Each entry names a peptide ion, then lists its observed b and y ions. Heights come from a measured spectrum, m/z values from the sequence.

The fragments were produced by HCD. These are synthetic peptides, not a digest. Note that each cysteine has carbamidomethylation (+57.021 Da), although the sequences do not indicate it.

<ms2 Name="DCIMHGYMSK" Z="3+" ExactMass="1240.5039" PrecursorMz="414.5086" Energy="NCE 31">
<Mz>147.113 234.145 264.628 276.065 361.668 365.185 389.149 427.188 439.170 483.730 528.249 563.746 585.270 714.270 722.329 853.370 877.333 966.454 1008.374</Mz>
<I>40.77 34.11 1.01 39.48 95.21 21.89 5.95 100.00 3.47 40.65 11.48 7.86 40.11 1.18 47.34 10.46 2.39 0.44 1.95</I>
<ann>"y1" "y2" "y4^2" "b2" "y6^2" "y3" "b3" "y7^2" "b7^2" "y8^2" "y4" "y9^2" "y5" "b6" "y6" "y7" "b7" "y8" "b8"</ann>
</ms2>

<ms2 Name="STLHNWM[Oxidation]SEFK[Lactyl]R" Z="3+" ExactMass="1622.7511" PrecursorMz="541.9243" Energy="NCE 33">
<Mz>175.119 189.087 220.119 261.655 370.180 375.235 439.230 443.697 522.303 536.250 553.273 651.346 661.801 718.343 738.378 885.413 886.388 1185.536</Mz>
<I>56.15 16.56 3.54 3.24 5.32 16.82 7.83 2.64 57.18 2.89 15.54 28.98 3.82 6.71 100.00 5.54 4.78 6.08</I>
<ann>"y1" "b2" "b4^2" "y3^2" "b6^2" "y2" "b4" "b7^2" "y3" "y7^2" "b5" "y4" "y9^2" "y10^2" "y5" "y6" "b7" "y8"</ann>
</ms2>

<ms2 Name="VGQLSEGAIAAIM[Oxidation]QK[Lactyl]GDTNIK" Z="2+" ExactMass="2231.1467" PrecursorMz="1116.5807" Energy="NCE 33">
<Mz>147.113 285.156 374.240 398.240 475.287 485.272 647.336 742.373 847.452 975.511 1122.546 1377.704 1490.788 1618.847</Mz>
<I>35.40 100.00 19.87 14.29 40.75 17.70 53.66 24.37 39.58 31.45 26.25 83.11 37.79 18.19</I>
<ann>"y1" "b3" "y3" "b4" "y4" "b5" "y6" "b8" "y7" "y8" "y9" "y12" "y13" "y15"</ann>
</ms2>

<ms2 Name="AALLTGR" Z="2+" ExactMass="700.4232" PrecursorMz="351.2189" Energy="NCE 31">
<Mz>143.081 175.119 223.640 232.140 256.166 280.182 315.700 333.188 369.250 446.272 470.297 559.356 630.393</Mz>
<I>38.65 23.19 1.01 9.36 22.35 7.98 0.50 91.55 1.24 100.00 1.08 80.42 9.26</I>
<ann>"b2" "y1" "y4^2" "y2" "b3" "y5^2" "y6^2" "y3" "b4" "y4" "b5" "y5" "y6"</ann>
</ms2>

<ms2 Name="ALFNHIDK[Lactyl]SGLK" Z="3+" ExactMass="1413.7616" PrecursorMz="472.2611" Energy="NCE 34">
<Mz>147.113 185.128 260.197 317.218 404.250 485.272 542.293 604.366 615.828 672.370 719.393 832.477 969.536 1083.579</Mz>
<I>58.64 36.08 18.41 18.47 21.22 62.79 22.88 26.98 36.43 11.32 100.00 71.29 25.10 7.92</I>
<ann>"y1" "b2" "y2" "y3" "y4" "y8^2" "y9^2" "y5" "y10^2" "y11^2" "y6" "y7" "y8" "y9"</ann>
</ms2>

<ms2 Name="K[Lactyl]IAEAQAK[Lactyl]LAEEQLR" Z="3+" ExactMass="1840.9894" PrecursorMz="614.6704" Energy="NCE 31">
<Mz>175.119 257.647 273.156 288.203 314.207 373.196 385.245 392.714 416.262 429.738 492.772 514.287 529.796 545.304 549.314 584.832 585.324 674.347 713.383 745.384 784.420 821.444 858.468 984.536 1058.584 1097.620 1129.621</Mz>
<I>56.59 2.01 0.47 9.08 60.94 1.62 13.73 0.81 8.25 1.37 7.65 19.96 2.24 17.40 1.44 2.47 23.67 46.36 10.60 100.00 39.43 2.08 59.57 4.03 9.94 1.84 6.40</I>
<ann>"y1" "b4^2" "y4^2" "y2" "b2" "y6^2" "b3" "b7^2" "y3" "y7^2" "b8^2" "b4" "y8^2" "y4" "b9^2" "b10^2" "b5" "y5" "b6" "y6" "b7" "y14^2" "y7" "b8" "y8" "b9" "y9"</ann>
</ms2>

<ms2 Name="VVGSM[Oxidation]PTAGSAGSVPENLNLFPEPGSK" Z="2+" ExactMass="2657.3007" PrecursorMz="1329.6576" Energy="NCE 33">
<Mz>147.113 199.144 234.145 256.166 291.166 343.198 388.219 490.233 614.314 761.383 874.467 988.510 1441.732 1540.801 1684.854 1899.945</Mz>
<I>3.00 4.40 6.01 4.44 4.72 5.27 100.00 5.86 77.59 33.37 6.82 9.56 42.46 5.03 4.78 4.04</I>
<ann>"y1" "b2" "y2" "b3" "y3" "b4" "y4" "b5" "y6" "y7" "y8" "y9" "y13" "y14" "y16" "y19"</ann>
</ms2>

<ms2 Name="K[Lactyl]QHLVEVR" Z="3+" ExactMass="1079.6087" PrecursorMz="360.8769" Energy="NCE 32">
<Mz>175.119 233.624 251.653 274.187 290.166 329.182 339.700 376.724 403.230 440.754 453.756 466.241 502.298 579.325 615.382 678.393 752.441 807.436</Mz>
<I>58.89 7.09 1.71 63.43 8.72 7.40 3.78 13.05 100.00 1.76 0.70 77.54 67.72 23.84 24.12 2.31 0.12 0.99</I>
<ann>"y1" "b3^2" "y4^2" "y2" "b4^2" "b2" "b5^2" "y6^2" "y3" "y7^2" "b7^2" "b3" "y4" "b4" "y5" "b5" "y6" "b6"</ann>
</ms2>

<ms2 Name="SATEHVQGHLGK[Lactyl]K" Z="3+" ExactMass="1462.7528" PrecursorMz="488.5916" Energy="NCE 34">
<Mz>147.113 159.076 260.124 327.700 347.229 404.250 420.240 469.775 517.334 526.226 538.304 602.825 653.349 654.393 688.868 711.415 753.353 810.374 839.473 938.542</Mz>
<I>17.72 62.26 7.62 13.29 24.51 68.31 9.29 13.06 72.51 9.91 100.00 19.34 46.97 10.18 10.02 41.70 9.59 12.12 30.79 45.56</I>
<ann>"y1" "b2" "b3" "y5^2" "y2" "y3" "y7^2" "y8^2" "y4" "b5" "y9^2" "y10^2" "y11^2" "y5" "y12^2" "y6" "b7" "b8" "y7" "y8"</ann>
</ms2>

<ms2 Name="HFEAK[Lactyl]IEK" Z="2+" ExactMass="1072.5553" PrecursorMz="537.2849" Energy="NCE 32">
<Mz>147.113 276.155 285.135 343.169 389.239 399.711 414.177 485.214 589.356 660.393 685.330 789.435 798.414 927.457 936.504</Mz>
<I>96.48 37.60 100.00 9.12 27.29 3.04 11.28 6.09 26.83 47.83 41.65 48.17 29.98 12.73 91.11</I>
<ann>"y1" "y2" "b2" "b5^2" "y3" "b6^2" "b3" "b4" "y4" "y5" "b5" "y6" "b6" "b7" "y7"</ann>
</ms2>

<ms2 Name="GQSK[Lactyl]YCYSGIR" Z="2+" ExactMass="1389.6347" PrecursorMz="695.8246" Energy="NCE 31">
<Mz>175.119 186.087 273.119 288.203 345.224 432.257 459.711 473.235 559.769 595.320 636.299</Mz>
<I>100.00 73.83 14.89 14.69 33.59 37.28 6.45 6.31 27.39 69.48 2.15</I>
<ann>"y1" "b2" "b3" "y2" "y3" "y4" "y7^2" "b4" "y8^2" "y5" "b5"</ann>
</ms2>